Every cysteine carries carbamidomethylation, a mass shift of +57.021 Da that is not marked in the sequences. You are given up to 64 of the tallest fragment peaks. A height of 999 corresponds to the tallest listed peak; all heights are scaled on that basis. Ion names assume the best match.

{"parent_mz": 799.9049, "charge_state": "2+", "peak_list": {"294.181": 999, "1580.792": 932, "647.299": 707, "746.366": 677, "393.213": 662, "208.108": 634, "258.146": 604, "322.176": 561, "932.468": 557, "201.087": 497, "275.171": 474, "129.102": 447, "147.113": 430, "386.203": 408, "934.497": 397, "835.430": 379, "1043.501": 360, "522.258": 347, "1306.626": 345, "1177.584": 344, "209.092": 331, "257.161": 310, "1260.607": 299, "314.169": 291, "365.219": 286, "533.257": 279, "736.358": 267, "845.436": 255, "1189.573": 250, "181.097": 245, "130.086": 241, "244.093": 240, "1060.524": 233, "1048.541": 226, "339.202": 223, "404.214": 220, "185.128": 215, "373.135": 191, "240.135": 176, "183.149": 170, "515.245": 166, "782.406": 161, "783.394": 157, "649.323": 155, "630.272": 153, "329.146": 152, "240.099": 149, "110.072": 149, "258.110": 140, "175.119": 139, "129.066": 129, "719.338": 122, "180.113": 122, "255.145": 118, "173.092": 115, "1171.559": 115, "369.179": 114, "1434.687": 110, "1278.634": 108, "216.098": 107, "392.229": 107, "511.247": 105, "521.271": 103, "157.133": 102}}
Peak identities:
m/z 147.113: y1
m/z 275.171: y2
m/z 404.214: y3
m/z 533.257: y4
m/z 647.299: y5
m/z 746.366: y6
m/z 845.436: y7
m/z 932.468: y8
m/z 1060.524: y9
m/z 1189.573: y10
m/z 1260.607: y11
m/z 339.202: b3
m/z 129.102: y1-H2O
m/z 130.086: y1-NH3
m/z 257.161: y2-H2O
m/z 258.146: y2-NH3
m/z 386.203: y3-H2O
m/z 515.245: y4-H2O
m/z 630.272: y5-NH3
m/z 1043.501: y9-NH3
m/z 1171.559: y10-H2O
m/z 208.108: b2-H2O
m/z 209.092: b2-NH3
m/z 322.176: b3-NH3
m/z 392.229: b4-H2O
m/z 393.213: b4-NH3
m/z 521.271: b5-H2O
m/z 522.258: b5-NH3
m/z 736.358: b7-H2O
m/z 835.430: b8-H2O
m/z 934.497: b9-H2O
m/z 1048.541: b10-H2O
m/z 1177.584: b11-H2O
m/z 1306.626: b12-H2O
m/z 1434.687: b13-H2O
m/z 157.133: int IA-CO
m/z 173.092: int AE-CO
m/z 185.128: int IA
m/z 201.087: int AE
m/z 216.098: int QS
m/z 240.099: int EQ-H2O
m/z 244.093: int NE
m/z 258.110: int EQ
m/z 314.169: int IAE
m/z 329.146: int AEQ
m/z 373.135: int NEE
ID: QPIAEQSVVNEEQK
ID confidence: firm
Calculated mass: 1597.7948 Da
Mass error: +0.3 ppm
Protein match: Glutathione S-transferase C-terminal domain-containing protein homolog (LOC118271697, A0A9R0EVH2)
Position in protein: 261-274
Species: Spodoptera frugiperda
Neutral mass: 1597.795 Da

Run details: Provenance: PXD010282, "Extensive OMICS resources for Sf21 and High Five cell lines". The study covers Spodoptera frugiperda and Trichoplusia ni. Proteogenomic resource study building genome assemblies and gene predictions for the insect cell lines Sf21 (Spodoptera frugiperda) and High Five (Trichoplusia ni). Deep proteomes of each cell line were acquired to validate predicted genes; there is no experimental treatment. Peptides were generated by digestion with trypsin. The software merged each recognised isotope cluster into one peak at charge 1.